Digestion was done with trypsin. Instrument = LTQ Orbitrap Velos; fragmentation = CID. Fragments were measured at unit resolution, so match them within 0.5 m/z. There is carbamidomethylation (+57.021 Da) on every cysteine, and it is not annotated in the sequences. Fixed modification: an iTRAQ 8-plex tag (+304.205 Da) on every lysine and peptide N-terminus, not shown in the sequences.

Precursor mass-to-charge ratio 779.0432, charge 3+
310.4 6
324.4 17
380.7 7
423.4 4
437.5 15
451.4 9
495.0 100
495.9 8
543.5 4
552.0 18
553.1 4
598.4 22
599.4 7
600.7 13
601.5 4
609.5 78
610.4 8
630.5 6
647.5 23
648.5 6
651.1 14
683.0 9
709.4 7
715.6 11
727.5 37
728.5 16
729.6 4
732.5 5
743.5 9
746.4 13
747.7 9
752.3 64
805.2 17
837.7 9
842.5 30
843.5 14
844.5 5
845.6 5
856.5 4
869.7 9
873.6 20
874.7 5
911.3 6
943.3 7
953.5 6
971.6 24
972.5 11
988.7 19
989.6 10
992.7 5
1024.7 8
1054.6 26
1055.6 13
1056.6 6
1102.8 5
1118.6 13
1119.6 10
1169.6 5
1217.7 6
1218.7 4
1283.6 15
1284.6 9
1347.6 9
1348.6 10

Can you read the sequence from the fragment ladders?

Precursor m/z 779.0432 at 3+ works out to 2334.108 Da neutral mass.

y fragments, read from the C-terminus, starting with one water and one proton (19.018):
y(n) 451.4: +432.4 = a gap consistent with K(+304.21)
y(n) 598.4: +147.0 = F
y(n) 727.5: +129.1 = E
y(n) 842.5: +115.0 = D
y(n) 971.6: +129.1 = E
y(n) 1118.6: +147.0 = a gap consistent with F, or M(+15.99)
y(n) 1347.6: +229.0 = a mass that would fit D + N, or Q + T
Last y ion to MH+: 987.5 = a gap of unknown composition

b series (read from the N-terminus; start 1.007, a proton):
b(n) 647.5: +646.5 = a mass that would fit R + W, after taking off the terminal +304.21
b(n) 873.6: +226.1 = a mass that would fit E + P, or L/I + L/I
b(n) 988.7: +115.1 = D
b(n) 1102.8: +114.1 = N
b(n) 1217.7: +114.9 = D

These singly charged ions give only part of the sequence: [646.5 Da][226.1 Da]DND[147.0 Da]EDEF[432.4 Da].

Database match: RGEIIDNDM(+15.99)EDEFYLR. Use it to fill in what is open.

Gap 646.5 -> (+304.21)-RGE (646.371)
Gap 226.1 -> II (226.168)
Gap 147.0 -> M(+15.99) (147.035)
Gap 432.4 -> YLR (432.249)
The whole peptide comes to 2334.110 Da, against 2334.108 measured.

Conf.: 0.99
What each peak is:
324.4,b3 2+
380.7,b4 2+
437.5,b5 2+
451.4,y3
495.0,b6 2+
552.0,b7 2+
598.4,y4
599.4,y4 iso1
609.5,b8 2+
630.5,b3-NH3
647.5,b3
648.5,b3 iso1
683.0,b9 2+
709.4,y5-H2O
727.5,y5
728.5,y5 iso1
743.5,b4-NH3
747.7,b10 2+
805.2,b11 2+
842.5,y6
843.5,y6 iso1
856.5,b5-NH3
869.7,b12 2+
873.6,b5
874.7,b5 iso1
943.3,b13 2+
953.5,y7-H2O
971.6,y7
972.5,y7 iso1
988.7,b6
989.6,b6 iso1
1024.7,b14 2+
1102.8,b7
1118.6,y8
1119.6,y8 iso1
1217.7,b8
1218.7,b8 iso1
1347.6,y10